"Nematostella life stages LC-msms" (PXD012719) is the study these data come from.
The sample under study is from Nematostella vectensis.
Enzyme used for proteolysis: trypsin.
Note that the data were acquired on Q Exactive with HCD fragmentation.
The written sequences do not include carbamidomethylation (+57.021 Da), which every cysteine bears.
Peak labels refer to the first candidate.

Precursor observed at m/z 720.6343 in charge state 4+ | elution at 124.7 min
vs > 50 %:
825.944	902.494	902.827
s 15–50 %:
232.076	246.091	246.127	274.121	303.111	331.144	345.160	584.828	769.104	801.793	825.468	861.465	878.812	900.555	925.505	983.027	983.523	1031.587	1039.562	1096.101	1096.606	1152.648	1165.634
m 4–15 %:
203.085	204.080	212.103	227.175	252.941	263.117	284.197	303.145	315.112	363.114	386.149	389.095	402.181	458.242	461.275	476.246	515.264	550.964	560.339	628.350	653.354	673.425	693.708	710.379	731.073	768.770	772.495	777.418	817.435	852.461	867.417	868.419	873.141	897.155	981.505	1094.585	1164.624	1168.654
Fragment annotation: none
Rank 1: none found
Observed mass: 2878.508 Da